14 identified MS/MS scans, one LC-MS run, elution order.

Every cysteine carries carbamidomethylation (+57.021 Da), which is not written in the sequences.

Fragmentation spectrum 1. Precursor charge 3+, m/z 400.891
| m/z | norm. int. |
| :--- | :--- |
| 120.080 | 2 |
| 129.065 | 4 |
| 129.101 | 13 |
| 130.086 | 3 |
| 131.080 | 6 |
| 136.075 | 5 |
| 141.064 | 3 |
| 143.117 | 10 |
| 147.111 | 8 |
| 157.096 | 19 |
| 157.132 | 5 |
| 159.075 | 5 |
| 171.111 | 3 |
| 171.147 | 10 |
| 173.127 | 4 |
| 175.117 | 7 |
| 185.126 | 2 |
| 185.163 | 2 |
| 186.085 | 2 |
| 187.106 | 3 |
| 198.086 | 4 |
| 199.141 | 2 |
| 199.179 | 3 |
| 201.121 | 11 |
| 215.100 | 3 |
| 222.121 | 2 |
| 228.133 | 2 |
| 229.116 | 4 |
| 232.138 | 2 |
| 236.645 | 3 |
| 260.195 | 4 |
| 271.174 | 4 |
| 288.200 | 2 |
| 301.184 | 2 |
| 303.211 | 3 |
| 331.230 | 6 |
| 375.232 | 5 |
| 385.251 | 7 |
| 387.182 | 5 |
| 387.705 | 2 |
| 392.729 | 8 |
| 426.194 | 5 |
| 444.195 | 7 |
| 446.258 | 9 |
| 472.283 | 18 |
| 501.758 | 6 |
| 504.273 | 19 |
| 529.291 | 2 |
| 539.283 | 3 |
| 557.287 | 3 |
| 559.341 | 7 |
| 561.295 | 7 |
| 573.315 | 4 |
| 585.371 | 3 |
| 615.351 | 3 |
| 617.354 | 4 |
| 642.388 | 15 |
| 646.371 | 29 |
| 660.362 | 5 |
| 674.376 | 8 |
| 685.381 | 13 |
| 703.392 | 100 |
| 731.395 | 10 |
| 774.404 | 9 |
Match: VVDLNVEEKR - 90%
PTMs: none
Order taken from the database: D3-L4
Fragment ions: 175.12 -> y1, 303.21 -> y2, 561.30 -> y4, 660.36 -> y5, 774.40 -> y6, 387.71 -> y6^2+, 501.76 -> y8^2+, 199.14 -> b2, 171.15 -> a2

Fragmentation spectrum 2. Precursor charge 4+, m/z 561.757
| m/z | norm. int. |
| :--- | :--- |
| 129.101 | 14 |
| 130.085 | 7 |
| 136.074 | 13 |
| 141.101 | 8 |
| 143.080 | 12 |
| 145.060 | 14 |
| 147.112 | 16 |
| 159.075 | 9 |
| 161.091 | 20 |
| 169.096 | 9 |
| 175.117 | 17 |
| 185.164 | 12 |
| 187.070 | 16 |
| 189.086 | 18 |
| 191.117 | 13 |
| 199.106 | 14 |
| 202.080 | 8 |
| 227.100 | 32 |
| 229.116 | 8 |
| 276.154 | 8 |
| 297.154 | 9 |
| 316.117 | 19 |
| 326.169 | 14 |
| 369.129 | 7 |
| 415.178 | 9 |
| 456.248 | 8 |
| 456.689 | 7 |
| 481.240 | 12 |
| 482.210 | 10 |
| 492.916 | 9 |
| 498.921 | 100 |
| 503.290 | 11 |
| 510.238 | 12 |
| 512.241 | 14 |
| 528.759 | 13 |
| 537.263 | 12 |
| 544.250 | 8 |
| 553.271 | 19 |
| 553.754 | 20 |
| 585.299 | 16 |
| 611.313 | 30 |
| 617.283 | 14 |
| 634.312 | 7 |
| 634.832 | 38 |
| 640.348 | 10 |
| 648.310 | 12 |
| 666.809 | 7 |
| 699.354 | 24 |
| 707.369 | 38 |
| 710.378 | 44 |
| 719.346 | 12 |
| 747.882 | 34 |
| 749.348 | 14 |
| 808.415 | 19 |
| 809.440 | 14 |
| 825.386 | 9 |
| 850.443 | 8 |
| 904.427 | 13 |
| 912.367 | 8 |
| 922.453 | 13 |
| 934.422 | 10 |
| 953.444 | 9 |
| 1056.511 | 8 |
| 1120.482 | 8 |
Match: ACHIPEGM[Oxidation]VIGENADEDSKR - 90%
PTMs: oxidation on M8
Order taken from the database: A1-H3, P5-M8, G11-E12, N13-A14, D17-K19
Fragment ions: 175.12 -> y1, 169.10 -> y4^3+, 634.31 -> y5, 749.35 -> y6, 934.42 -> y8, 1120.48 -> y10, 617.28 -> y11^2+, 369.13 -> b3, 482.21 -> b4, 912.37 -> b8, 456.69 -> b8^2+, 553.75 -> b10-H2O^2+
Apparently also in the isolation window: STPEVLNSSQHSLQR (3+, m/z 561.62): 189.09 -> b2, 415.18 -> b4, 503.29 -> y4, 640.35 -> y5, 1056.51 -> y9

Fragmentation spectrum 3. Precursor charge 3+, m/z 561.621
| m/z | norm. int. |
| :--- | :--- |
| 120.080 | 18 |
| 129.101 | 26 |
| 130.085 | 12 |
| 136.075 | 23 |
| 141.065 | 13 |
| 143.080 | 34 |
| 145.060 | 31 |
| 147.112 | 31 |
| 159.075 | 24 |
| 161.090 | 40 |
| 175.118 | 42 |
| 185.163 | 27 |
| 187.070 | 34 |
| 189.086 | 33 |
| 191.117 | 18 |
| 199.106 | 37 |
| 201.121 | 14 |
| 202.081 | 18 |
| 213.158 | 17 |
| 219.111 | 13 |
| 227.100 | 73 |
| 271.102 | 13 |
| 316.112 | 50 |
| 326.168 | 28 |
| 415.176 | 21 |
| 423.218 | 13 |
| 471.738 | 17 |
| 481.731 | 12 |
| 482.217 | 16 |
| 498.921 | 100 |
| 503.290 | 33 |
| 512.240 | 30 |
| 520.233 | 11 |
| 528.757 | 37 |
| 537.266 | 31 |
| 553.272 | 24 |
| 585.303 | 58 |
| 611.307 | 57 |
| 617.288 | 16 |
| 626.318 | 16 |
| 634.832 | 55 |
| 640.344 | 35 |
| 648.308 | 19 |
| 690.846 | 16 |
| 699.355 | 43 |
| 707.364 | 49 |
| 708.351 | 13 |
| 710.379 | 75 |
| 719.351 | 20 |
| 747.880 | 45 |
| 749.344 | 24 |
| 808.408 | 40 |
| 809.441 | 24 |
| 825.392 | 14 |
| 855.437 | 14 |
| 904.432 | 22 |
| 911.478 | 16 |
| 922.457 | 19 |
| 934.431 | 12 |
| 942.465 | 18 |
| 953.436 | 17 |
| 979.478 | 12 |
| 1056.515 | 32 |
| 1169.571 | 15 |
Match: STPEVLNSSQHSLQR - 99%
PTMs: none
Order taken from the database: S1-T2, S9-Q10, S12-L13
Fragment ions: 175.12 -> y1, 503.29 -> y4, 640.34 -> y5, 855.44 -> y7, 942.47 -> y8, 471.74 -> y8^2+, 1056.52 -> y9, 528.76 -> y9^2+, 585.30 -> y10^2+, 634.83 -> y11^2+, 699.36 -> y12^2+, 747.88 -> y13^2+, 498.92 -> y13^3+, 189.09 -> b2, 415.18 -> b4, 690.85 -> b13^2+, 626.32 -> y11-NH3^2+, 161.09 -> a2, 326.17 -> internal PEV

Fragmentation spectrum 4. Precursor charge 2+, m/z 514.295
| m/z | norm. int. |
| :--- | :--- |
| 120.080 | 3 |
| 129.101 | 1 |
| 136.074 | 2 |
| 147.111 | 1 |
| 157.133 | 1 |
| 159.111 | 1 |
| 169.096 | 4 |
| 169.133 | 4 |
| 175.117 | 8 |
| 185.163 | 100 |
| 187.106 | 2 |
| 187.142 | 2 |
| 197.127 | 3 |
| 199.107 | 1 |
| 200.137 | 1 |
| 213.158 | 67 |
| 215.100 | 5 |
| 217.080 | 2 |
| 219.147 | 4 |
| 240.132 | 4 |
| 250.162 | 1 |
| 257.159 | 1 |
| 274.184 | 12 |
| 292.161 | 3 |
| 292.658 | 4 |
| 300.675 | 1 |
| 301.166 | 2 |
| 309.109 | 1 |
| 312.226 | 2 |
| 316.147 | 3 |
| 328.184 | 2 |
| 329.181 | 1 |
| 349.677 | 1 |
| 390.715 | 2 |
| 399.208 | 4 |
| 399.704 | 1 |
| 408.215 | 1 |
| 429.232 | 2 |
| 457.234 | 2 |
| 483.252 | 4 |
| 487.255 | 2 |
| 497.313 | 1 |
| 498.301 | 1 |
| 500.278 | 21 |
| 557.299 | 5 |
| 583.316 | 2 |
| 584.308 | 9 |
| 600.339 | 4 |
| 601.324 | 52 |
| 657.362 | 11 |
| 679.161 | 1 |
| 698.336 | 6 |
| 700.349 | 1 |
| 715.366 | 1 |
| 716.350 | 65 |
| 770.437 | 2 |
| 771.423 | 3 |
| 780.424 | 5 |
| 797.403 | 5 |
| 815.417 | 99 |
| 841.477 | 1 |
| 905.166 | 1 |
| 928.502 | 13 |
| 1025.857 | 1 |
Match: VLVDTPEVR - 99%
PTMs: none
Order taken from the database: P6-E7
Fragment ions: 175.12 -> y1, 274.18 -> y2, 500.28 -> y4, 601.32 -> y5, 301.17 -> y5^2+, 716.35 -> y6, 815.42 -> y7, 408.22 -> y7^2+, 928.50 -> y8, 213.16 -> b2, 312.23 -> b3, 257.16 -> y2-NH3, 483.25 -> y4-NH3, 583.32 -> y5-H2O, 292.16 -> y5-H2O^2+, 698.34 -> y6-H2O, 349.68 -> y6-H2O^2+, 797.40 -> y7-H2O, 399.21 -> y7-H2O^2+, 185.16 -> a2, 187.11 -> internal VD-CO, 199.11 -> internal TP, 215.10 -> internal VD, 217.08 -> internal DT, 316.15 -> internal VDT, 328.18 -> internal LVD, 429.23 -> internal LVDT

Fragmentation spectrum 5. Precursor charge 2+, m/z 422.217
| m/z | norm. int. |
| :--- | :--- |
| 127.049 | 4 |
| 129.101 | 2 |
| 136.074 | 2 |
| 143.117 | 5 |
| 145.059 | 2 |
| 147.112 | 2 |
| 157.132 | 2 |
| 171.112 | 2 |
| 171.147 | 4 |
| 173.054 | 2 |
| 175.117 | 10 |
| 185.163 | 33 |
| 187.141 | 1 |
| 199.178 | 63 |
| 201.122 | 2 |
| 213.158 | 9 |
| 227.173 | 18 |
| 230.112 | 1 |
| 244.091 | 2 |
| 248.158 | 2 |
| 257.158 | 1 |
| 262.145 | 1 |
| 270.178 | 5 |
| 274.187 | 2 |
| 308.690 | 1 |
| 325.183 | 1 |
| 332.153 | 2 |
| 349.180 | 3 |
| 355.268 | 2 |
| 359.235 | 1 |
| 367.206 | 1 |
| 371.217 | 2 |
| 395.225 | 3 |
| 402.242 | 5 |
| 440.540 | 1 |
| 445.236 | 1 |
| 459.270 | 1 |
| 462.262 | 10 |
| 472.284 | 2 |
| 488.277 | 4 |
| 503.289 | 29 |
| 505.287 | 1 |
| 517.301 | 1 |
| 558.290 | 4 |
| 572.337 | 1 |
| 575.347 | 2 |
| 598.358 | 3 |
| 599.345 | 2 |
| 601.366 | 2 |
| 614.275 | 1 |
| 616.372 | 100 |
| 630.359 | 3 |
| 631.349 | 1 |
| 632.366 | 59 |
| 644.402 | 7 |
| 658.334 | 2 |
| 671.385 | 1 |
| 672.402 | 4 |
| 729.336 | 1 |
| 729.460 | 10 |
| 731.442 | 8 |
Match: GDLYFTK - 90%
PTMs: none
Order taken from the database: G1-D2
Fragment ions: 147.11 -> y1, 248.16 -> y2, 395.23 -> y3, 558.29 -> y4, 173.05 -> b2, 129.10 -> y1-H2O, 145.06 -> a2, 136.07 -> imm(Y)

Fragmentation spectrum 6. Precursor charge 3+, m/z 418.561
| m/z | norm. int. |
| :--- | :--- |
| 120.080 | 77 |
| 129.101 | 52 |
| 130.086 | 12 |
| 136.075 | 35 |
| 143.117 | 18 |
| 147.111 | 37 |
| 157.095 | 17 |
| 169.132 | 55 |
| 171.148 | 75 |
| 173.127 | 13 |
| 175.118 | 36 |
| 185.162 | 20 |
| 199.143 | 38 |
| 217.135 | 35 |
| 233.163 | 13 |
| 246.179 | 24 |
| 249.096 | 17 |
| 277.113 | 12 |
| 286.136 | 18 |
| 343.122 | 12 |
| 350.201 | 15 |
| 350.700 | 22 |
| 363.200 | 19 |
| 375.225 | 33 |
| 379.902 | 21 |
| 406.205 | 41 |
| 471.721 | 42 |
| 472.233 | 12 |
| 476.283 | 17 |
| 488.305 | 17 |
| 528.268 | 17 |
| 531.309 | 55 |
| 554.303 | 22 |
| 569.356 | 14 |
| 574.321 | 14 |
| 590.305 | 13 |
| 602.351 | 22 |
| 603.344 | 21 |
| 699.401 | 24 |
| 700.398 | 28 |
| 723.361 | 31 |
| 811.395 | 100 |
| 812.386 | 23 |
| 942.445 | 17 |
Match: VVLMGAEHLER - 98%
PTMs: none
Order taken from the database: G5-E7, H8-E10
Fragment ions: 175.12 -> y1, 554.30 -> y4, 811.40 -> y7, 406.21 -> y7^2+, 942.45 -> y8, 471.72 -> y8^2+, 528.27 -> y9^2+, 199.14 -> b2, 171.15 -> a2
Apparently also in the isolation window: NPVKLPAGVEVK (3+, m/z 417.59): 147.11 -> y1, 246.18 -> y2, 375.23 -> y3, 531.31 -> y5, 602.35 -> y6, 699.40 -> y7

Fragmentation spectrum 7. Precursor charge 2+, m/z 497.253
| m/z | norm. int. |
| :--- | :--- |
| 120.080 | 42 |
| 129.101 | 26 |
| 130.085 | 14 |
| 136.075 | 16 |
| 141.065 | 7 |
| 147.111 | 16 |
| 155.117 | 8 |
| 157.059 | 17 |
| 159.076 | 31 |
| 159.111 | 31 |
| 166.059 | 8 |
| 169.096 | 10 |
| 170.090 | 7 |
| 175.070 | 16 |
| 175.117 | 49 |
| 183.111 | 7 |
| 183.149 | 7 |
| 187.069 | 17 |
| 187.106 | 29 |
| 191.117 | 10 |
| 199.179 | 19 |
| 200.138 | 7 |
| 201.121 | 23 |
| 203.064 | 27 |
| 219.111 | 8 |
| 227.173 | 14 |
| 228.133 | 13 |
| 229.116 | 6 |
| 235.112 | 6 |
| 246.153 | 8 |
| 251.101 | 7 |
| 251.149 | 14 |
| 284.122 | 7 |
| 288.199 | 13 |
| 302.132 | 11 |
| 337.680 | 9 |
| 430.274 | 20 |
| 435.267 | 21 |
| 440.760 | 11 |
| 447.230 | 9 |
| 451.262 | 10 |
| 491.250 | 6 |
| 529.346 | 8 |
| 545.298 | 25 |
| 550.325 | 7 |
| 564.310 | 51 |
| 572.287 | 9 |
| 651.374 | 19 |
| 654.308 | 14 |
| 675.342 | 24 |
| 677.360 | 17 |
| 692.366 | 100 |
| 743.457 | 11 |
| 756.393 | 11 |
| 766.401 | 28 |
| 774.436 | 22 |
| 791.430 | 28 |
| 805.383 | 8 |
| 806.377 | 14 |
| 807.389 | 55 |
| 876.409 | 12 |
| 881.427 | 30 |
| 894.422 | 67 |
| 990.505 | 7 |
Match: SDVQEFIR - 99%
PTMs: none
Order taken from the database: S1-D2
Fragment ions: 175.12 -> y1, 288.20 -> y2, 435.27 -> y3, 564.31 -> y4, 692.37 -> y5, 791.43 -> y6, 203.06 -> b2, 302.13 -> b3, 675.34 -> y5-NH3, 337.68 -> y5-H2O^2+, 284.12 -> b3-H2O, 175.07 -> a2, 120.08 -> imm(F)

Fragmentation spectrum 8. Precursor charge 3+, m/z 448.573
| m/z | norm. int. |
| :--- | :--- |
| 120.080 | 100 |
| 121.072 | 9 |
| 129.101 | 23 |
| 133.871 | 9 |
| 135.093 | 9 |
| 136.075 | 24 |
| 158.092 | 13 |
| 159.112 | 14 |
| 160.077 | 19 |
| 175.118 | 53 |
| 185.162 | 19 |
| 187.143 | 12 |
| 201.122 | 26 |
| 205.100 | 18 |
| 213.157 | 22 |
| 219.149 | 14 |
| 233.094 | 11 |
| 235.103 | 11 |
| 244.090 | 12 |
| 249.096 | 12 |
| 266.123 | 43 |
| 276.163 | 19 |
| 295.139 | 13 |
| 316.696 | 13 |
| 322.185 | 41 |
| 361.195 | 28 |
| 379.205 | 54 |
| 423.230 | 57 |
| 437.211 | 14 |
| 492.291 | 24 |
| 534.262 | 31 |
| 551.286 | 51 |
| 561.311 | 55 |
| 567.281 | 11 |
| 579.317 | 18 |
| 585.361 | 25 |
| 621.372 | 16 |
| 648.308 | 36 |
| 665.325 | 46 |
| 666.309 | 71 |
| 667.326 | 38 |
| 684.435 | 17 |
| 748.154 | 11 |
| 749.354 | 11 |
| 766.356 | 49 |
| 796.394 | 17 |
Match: HQLLSVDQFTR - 99%
PTMs: none
Order taken from the database: H1-Q2
Fragment ions: 175.12 -> y1, 276.16 -> y2, 423.23 -> y3, 551.29 -> y4, 666.31 -> y5, 266.12 -> b2, 379.21 -> b3, 492.29 -> b4, 579.32 -> b5, 158.09 -> y1-NH3, 534.26 -> y4-NH3, 648.31 -> y5-H2O, 249.10 -> b2-NH3, 361.20 -> b3-H2O, 561.31 -> b5-H2O, 201.12 -> internal LS, 244.09 -> internal DQ, 120.08 -> imm(F)

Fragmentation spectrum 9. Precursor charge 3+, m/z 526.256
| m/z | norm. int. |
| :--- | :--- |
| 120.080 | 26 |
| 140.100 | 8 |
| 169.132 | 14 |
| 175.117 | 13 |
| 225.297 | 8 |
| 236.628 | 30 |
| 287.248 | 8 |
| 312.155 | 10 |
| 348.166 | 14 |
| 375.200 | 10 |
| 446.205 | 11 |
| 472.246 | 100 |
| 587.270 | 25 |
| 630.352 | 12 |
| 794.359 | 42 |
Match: FAFHGYAPVDPAER - 90%
PTMs: none
Order taken from the database: F1-A7, A12-E13
Fragment ions: 175.12 -> y1, 375.20 -> y3, 472.25 -> y4, 236.63 -> y4^2+, 587.27 -> y5, 794.36 -> b7, 446.21 -> b8^2+, 348.17 -> b3-H2O, 120.08 -> imm(F)

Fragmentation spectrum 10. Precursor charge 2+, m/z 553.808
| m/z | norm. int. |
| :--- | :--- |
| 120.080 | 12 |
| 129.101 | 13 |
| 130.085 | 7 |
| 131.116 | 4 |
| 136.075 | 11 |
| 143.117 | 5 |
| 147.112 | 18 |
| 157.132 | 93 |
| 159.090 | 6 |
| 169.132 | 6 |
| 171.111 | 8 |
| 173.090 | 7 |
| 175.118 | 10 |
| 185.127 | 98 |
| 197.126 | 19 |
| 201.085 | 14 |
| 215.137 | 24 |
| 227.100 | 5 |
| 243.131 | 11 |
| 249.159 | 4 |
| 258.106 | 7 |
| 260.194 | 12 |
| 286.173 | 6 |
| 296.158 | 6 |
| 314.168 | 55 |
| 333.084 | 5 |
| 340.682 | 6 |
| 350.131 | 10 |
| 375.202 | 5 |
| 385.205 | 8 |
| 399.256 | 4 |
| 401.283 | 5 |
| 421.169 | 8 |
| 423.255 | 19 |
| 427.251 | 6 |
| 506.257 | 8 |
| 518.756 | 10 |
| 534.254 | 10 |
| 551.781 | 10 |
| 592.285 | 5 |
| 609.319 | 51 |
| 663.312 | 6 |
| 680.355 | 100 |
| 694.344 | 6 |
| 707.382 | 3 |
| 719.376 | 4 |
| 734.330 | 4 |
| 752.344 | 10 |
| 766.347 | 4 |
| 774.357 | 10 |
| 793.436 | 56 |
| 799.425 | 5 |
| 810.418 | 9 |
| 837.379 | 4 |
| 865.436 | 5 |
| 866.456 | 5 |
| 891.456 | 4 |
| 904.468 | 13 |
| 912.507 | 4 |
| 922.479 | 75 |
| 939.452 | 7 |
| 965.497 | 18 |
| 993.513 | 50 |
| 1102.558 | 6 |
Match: LAEIAGEYLK - 99%
PTMs: none
Order taken from the database: G6-E7
Fragment ions: 147.11 -> y1, 260.19 -> y2, 423.26 -> y3, 609.32 -> y5, 680.36 -> y6, 340.68 -> y6^2+, 793.44 -> y7, 922.48 -> y8, 993.51 -> y9, 185.13 -> b2, 314.17 -> b3, 427.25 -> b4, 129.10 -> y1-H2O, 130.09 -> y1-NH3, 904.47 -> y8-H2O, 296.16 -> b3-H2O, 157.13 -> a2, 286.17 -> a3, 399.26 -> a4, 173.09 -> internal AE-CO, 201.09 -> internal AE, 215.14 -> internal EI-CO, 243.13 -> internal EI, 258.11 -> internal AGE, 350.13 -> internal GEY, 385.21 -> internal AEIA, 421.17 -> internal AGEY, 136.08 -> imm(Y)

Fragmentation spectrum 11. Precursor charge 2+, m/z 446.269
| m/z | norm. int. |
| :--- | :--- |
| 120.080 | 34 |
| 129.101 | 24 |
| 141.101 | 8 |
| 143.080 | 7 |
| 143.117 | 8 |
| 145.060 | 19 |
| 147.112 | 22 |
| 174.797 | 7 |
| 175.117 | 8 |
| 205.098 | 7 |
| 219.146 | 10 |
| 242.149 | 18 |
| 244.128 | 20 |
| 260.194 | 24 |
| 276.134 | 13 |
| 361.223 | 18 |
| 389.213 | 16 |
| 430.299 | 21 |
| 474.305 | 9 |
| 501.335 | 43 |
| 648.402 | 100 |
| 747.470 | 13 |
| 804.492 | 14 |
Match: SGVFAGLLK - 99%
PTMs: none
Order taken from the database: G6-L7
Fragment ions: 147.11 -> y1, 260.19 -> y2, 430.30 -> y4, 501.34 -> y5, 648.40 -> y6, 747.47 -> y7, 804.49 -> y8, 145.06 -> b2, 244.13 -> b3, 129.10 -> y1-H2O, 242.15 -> internal AGL, 276.13 -> internal FAG, 389.21 -> internal FAGL, 120.08 -> imm(F)

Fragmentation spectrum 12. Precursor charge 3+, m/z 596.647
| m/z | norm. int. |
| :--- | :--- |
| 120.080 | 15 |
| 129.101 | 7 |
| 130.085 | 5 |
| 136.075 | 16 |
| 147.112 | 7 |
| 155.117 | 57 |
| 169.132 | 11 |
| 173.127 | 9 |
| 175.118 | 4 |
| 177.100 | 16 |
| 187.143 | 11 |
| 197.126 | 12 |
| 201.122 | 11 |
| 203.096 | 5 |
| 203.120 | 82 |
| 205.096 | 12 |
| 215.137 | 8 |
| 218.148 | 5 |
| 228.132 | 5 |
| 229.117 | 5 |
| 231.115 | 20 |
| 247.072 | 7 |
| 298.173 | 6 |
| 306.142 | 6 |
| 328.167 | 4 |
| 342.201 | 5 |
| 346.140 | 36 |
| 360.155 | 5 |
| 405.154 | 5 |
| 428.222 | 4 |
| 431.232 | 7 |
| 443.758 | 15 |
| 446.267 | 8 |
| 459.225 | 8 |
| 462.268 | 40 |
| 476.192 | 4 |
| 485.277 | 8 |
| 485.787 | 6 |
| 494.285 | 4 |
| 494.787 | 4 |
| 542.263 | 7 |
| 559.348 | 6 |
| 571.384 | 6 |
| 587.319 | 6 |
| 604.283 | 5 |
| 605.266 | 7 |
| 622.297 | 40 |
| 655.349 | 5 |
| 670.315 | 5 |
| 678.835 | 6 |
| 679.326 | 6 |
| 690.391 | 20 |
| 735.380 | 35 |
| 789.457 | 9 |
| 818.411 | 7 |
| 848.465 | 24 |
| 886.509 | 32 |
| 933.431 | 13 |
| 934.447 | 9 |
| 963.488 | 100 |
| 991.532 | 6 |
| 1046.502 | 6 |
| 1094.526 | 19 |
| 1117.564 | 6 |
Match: ITTVQQAIDYINSHGK - 90%
PTMs: none
Order taken from the database: I1-T2, T3-Q6, A7-I8, S13-G15
Fragment ions: 147.11 -> y1, 428.22 -> y4, 542.26 -> y5, 655.35 -> y6, 818.41 -> y7, 933.43 -> y8, 1117.56 -> y10, 215.14 -> b2, 129.10 -> y1-H2O, 130.09 -> y1-NH3, 678.84 -> y12-NH3^2+, 197.13 -> b2-H2O, 298.17 -> b3-H2O, 187.14 -> a2, 136.08 -> imm(Y)

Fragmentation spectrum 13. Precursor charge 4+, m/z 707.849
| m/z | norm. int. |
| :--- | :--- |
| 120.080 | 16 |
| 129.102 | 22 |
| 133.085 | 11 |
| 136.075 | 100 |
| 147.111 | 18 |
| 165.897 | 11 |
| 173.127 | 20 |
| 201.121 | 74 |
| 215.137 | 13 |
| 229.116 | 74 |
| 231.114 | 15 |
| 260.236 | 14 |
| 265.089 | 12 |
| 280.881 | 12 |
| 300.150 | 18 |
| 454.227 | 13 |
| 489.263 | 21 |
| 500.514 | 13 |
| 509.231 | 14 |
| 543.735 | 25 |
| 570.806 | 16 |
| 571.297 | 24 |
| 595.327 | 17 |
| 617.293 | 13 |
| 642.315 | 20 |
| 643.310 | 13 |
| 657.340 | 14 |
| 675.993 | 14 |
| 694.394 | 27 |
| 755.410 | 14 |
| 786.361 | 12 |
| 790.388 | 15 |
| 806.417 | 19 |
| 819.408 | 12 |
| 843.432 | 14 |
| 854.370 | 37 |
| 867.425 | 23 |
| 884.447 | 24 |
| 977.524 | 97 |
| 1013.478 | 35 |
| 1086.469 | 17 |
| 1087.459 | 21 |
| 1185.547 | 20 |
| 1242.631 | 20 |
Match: HPYLGGDNYSIADIATYPWVVSHPR - 90%
PTMs: none
Order taken from the database: H1-N8, S10-I11, A12-T16, P18-W19, V21-R25
Fragment ions: 595.33 -> y5, 694.39 -> y6, 977.52 -> y8, 489.26 -> y8^2+, 570.81 -> y9^2+, 806.42 -> y14^2+, 854.37 -> b8, 509.23 -> b9^2+, 1086.47 -> b10-H2O, 1087.46 -> b10-NH3, 543.74 -> b10-H2O^2+, 136.08 -> imm(Y)

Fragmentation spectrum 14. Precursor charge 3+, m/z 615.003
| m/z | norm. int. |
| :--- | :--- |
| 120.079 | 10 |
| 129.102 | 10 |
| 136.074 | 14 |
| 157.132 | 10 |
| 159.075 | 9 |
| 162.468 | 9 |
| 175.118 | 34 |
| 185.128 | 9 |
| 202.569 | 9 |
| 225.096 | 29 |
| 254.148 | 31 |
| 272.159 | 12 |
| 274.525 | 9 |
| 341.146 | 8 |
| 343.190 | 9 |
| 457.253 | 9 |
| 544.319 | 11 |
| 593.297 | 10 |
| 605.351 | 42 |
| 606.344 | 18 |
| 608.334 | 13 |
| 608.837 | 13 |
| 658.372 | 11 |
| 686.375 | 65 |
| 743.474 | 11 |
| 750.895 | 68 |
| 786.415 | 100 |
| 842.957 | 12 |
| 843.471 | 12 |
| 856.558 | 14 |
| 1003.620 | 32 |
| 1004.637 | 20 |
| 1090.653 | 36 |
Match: GTLAEGVEATLVEELRR - 90%
PTMs: none
Order taken from the database: G1-T2, G6-V7, E8-R16
Fragment ions: 175.12 -> y1, 608.33 -> y10^2+, 686.38 -> y12^2+, 750.90 -> y13^2+, 786.42 -> y14^2+, 842.96 -> y15^2+, 159.08 -> b2, 272.16 -> b3, 343.19 -> b4, 254.15 -> b3-H2O, 157.13 -> internal LA-CO, 185.13 -> internal LA, 608.84 -> y10^2+ isotope
Apparently also in the isolation window: HSFIATLLGIR (2+, m/z 614.36): 225.10 -> b2, 743.47 -> y7, 856.56 -> y8, 1003.62 -> y9, 1090.65 -> y10

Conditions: Proteins were proteolysed with trypsin. The measurements used Orbitrap Exploris 480 as the mass spectrometer and HCD for fragmentation.